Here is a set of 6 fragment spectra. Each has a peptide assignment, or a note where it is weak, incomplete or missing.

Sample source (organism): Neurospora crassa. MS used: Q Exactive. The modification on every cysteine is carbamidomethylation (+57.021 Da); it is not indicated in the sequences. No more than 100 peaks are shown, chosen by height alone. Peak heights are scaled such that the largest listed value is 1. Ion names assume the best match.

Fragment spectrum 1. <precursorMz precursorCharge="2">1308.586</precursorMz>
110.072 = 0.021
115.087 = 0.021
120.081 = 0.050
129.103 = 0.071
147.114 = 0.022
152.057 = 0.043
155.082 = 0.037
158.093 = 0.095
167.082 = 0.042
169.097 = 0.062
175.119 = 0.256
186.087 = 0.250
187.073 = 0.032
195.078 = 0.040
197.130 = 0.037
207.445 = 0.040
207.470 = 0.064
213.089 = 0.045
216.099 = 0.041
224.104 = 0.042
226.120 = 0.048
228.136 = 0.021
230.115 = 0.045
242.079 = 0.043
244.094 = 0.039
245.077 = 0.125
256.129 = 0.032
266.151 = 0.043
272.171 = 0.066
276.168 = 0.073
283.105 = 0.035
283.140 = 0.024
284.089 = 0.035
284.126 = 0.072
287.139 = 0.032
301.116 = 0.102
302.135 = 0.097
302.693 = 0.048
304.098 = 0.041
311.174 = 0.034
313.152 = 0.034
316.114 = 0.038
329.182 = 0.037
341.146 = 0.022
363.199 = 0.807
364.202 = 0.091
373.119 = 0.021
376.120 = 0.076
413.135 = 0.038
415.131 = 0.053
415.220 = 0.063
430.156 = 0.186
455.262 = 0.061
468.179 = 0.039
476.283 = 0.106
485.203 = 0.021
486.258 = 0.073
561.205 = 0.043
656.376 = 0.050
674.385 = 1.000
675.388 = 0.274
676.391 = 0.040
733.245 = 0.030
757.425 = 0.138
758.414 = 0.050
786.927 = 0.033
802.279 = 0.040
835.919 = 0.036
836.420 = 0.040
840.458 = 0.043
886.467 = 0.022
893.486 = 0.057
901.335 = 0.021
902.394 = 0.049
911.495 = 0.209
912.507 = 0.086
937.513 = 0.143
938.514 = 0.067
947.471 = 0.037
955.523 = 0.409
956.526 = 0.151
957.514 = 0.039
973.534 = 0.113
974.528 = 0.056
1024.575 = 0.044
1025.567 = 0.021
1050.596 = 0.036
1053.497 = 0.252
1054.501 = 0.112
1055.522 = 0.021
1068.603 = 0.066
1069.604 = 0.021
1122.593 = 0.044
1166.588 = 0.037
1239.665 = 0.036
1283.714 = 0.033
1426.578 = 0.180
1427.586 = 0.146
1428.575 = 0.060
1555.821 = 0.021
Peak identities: no assignments
Peptide call: no reliable match

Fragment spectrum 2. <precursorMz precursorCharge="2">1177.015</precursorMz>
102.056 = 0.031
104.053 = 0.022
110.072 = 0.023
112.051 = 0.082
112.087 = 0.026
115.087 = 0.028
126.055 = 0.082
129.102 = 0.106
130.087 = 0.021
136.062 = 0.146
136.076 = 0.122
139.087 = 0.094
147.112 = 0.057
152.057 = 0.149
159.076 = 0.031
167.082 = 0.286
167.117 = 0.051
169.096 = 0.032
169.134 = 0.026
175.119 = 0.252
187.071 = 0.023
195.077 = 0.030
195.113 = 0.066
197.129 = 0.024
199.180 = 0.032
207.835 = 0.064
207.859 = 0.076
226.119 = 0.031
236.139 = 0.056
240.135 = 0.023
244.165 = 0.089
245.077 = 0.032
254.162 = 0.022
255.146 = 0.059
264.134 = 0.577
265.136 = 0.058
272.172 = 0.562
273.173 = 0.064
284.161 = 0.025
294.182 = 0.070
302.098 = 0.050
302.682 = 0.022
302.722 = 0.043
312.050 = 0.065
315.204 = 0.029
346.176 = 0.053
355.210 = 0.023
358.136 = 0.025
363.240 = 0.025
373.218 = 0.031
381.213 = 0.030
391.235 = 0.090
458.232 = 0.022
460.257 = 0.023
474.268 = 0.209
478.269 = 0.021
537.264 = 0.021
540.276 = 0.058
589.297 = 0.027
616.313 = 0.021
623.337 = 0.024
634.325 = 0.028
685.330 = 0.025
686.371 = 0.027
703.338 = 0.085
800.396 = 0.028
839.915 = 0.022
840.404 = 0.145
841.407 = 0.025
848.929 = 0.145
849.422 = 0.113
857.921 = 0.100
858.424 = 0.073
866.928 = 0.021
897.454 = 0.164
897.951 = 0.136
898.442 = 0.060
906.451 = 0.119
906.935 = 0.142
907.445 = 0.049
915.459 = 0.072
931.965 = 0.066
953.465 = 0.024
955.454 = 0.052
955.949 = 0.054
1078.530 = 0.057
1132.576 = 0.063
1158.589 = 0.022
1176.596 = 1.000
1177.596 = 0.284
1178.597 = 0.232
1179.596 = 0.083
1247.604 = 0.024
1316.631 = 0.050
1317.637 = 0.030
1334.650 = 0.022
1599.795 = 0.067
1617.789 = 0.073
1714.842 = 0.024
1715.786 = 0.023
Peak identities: imm H at 110.072; imm R-NH3 at 112.087; imm Y at 136.076; y1 at 175.119; y2-H2O at 254.162; y2-NH3 at 255.146; y2 at 272.172; y2 M+1 at 273.173; int PVS at 284.161; int PPV at 294.182; b3-H3PO4 at 346.176; y3-H2O at 355.210; y3 at 373.218; int PPVS at 381.213; int PPPV at 391.235; y4 at 474.268; int PPPVS at 478.269; b5-H3PO4 at 540.276; y5 at 589.297; y6-H2O at 685.330; y6 at 703.338; y7 at 840.404; y7 M+1 at 841.407; y16-H3PO4^2 at 857.921; y16-H3PO4^2 M+1 at 858.424; y17-H3PO4^2 at 906.451; y16^2 at 906.935; y16^2 M+1 at 907.445; y8 at 953.465; y17^2 at 955.454; y17^2 M+1 at 955.949; y11-H3PO4 at 1247.604; y12-H3PO4 at 1334.650; y15-H3PO4 at 1617.789; y16-H3PO4 at 1714.842; y15 at 1715.786
Peptide call: IYS[Phospho]PPPVSSS[Phospho]PQLHNDTTPR [80%]; IYS[Phospho]PPPVSS[Phospho]SPQLHNDTTPR [15%]; IYS[Phospho]PPPVS[Phospho]SSPQLHNDTTPR [5%]
Too few site-determining ions to place the modification firmly.

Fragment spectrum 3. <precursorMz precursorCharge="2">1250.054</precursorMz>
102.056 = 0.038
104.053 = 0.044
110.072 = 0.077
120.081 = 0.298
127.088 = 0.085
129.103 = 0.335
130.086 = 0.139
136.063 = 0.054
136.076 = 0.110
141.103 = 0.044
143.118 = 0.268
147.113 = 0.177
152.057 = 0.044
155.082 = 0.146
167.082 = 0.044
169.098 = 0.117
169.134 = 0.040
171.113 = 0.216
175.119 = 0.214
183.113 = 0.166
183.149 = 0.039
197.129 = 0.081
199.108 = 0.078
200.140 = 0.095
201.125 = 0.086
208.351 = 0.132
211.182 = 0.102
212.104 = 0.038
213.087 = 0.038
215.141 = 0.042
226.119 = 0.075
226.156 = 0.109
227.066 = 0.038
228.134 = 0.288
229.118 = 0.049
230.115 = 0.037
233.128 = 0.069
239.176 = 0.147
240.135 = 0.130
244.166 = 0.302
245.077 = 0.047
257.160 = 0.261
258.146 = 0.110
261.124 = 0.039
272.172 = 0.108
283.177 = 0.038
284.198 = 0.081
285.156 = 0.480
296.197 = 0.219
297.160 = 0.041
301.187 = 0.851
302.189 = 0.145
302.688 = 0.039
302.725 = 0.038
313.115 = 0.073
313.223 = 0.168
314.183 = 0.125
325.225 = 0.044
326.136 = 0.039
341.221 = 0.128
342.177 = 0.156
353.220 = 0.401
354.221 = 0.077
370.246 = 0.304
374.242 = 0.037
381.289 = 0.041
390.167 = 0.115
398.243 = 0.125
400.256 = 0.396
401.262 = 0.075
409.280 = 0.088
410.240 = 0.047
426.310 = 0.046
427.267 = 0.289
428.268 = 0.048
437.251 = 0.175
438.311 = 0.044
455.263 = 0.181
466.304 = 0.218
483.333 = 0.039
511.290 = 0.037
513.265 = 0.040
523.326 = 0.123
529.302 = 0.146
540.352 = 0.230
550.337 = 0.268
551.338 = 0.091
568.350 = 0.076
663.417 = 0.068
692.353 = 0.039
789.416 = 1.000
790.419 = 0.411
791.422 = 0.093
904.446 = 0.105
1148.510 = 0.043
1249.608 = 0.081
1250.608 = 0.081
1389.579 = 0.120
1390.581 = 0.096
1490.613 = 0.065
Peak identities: no assignments
Peptide call: none found

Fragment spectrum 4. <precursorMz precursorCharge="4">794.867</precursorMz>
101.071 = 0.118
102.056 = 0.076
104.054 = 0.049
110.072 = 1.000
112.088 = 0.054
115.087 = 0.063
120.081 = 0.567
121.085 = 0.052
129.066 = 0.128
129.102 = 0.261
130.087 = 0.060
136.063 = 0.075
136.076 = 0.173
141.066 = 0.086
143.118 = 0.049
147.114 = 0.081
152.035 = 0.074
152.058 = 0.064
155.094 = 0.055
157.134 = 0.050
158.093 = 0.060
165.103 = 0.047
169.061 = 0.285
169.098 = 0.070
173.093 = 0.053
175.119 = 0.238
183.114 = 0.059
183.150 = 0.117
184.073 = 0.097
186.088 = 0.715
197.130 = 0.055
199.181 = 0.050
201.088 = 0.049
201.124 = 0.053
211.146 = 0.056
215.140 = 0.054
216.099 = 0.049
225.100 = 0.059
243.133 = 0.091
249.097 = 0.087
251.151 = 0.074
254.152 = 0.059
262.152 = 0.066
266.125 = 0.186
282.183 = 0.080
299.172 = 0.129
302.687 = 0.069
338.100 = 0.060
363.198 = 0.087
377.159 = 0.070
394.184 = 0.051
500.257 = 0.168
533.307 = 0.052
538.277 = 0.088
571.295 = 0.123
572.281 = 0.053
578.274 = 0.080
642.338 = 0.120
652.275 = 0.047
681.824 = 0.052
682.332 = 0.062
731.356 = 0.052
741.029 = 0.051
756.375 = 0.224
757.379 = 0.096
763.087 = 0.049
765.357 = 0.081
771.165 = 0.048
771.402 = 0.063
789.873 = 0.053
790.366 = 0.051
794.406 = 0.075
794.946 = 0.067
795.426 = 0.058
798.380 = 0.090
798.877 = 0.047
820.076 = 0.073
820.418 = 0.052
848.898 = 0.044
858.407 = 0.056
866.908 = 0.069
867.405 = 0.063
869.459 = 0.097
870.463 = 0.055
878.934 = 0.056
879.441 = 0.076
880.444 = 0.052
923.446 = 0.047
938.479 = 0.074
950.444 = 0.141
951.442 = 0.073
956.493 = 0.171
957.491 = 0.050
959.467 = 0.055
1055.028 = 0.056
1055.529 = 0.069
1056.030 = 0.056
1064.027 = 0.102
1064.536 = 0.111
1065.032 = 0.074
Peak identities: no assignments
Peptide call: none found

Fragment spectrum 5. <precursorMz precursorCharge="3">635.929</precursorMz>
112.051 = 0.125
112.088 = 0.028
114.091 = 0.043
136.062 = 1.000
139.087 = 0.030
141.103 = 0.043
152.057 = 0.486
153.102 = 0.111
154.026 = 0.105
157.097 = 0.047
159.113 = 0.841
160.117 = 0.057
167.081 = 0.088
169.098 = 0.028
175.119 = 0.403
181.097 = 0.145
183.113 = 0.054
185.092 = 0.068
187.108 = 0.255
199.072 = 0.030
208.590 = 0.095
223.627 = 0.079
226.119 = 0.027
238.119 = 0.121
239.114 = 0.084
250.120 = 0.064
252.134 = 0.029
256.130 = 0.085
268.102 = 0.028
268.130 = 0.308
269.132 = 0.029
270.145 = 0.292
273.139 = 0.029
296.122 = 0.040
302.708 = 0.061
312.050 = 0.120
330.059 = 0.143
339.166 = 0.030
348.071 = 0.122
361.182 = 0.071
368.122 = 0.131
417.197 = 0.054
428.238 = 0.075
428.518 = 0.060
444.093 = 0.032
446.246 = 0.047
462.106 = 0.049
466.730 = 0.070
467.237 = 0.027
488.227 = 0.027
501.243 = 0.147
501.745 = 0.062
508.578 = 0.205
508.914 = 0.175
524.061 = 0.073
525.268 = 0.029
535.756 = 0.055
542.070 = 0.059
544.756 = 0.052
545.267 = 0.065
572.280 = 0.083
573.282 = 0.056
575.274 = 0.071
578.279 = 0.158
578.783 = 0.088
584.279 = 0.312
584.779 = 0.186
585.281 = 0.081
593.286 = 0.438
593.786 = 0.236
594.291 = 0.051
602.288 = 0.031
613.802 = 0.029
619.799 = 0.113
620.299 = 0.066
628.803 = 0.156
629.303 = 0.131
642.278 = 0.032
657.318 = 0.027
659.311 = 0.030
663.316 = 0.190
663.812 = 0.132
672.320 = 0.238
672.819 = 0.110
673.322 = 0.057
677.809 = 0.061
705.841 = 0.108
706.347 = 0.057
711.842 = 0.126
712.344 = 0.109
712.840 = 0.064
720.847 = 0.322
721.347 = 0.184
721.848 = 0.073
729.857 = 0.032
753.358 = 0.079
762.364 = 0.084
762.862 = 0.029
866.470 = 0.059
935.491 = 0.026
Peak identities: imm R-NH3 at 112.088; a2 at 159.113; a2 M+1 at 160.117; b2-H2O at 169.098; y1 at 175.119; b2 at 187.108; y3^2 at 223.627; int PSA-H2O at 238.119; int PSA at 256.130; b3-H3PO4 at 270.145; b3 at 368.122; y7^2 at 417.197; y3-H2O at 428.238; y3 at 446.246; y8^2 at 466.730; y8^2 M+1 at 467.237; y9-H3PO4^2 at 501.243; y9-H3PO4^2 M+1 at 501.745; b6-H3PO4 at 525.268; y10-H3PO4^2 at 544.756; y10-H3PO4^2 M+1 at 545.267; y11-H3PO4^2 at 593.286; y11-H3PO4^2 M+1 at 593.786; y11-H3PO4^2 M+2 at 594.291; y12-H3PO4^2 at 628.803; y12-H3PO4^2 M+1 at 629.303; y11^2 at 642.278; y13-H3PO4^2 at 672.320; y13-H3PO4^2 M+1 at 672.819; y13-H3PO4^2 M+2 at 673.322; y14-H3PO4^2 at 720.847; y14-H3PO4^2 M+1 at 721.347; y14-H3PO4^2 M+2 at 721.848
Peptide call: SVT[Phospho]PSAPSS[Phospho]VTNGDRDR [75%]; SVT[Phospho]PSAPS[Phospho]SVTNGDRDR [10%]; S[Phospho]VTPSAPSS[Phospho]VTNGDRDR [10%]
Too few site-determining ions to place the modification firmly.

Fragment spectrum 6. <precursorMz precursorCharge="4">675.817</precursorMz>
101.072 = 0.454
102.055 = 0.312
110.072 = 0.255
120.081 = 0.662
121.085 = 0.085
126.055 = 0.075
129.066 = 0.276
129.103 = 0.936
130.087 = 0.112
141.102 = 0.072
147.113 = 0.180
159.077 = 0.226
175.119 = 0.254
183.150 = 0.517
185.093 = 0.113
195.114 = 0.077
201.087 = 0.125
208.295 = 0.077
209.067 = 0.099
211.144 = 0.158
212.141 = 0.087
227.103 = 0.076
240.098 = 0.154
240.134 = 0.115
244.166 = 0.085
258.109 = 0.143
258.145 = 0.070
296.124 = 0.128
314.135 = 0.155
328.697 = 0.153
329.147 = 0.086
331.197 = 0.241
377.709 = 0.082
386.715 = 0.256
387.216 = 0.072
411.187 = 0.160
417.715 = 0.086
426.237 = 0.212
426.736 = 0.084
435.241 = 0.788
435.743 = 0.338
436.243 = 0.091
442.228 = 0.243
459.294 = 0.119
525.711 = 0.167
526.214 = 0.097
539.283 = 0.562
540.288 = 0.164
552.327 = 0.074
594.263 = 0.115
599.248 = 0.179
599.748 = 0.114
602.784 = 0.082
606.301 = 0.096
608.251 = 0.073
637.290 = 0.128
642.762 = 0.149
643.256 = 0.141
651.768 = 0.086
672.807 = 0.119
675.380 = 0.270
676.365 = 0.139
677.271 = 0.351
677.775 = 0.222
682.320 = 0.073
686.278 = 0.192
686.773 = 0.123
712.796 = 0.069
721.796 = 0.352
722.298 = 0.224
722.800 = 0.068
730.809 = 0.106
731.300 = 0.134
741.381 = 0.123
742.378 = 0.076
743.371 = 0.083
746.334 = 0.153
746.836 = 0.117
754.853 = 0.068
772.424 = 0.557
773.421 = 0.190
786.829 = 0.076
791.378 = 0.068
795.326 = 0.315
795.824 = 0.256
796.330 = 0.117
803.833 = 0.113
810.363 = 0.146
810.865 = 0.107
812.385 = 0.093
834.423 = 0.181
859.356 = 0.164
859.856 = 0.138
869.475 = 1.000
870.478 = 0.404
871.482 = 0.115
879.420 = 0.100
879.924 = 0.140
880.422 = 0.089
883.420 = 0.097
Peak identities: no assignments
Peptide call: not identified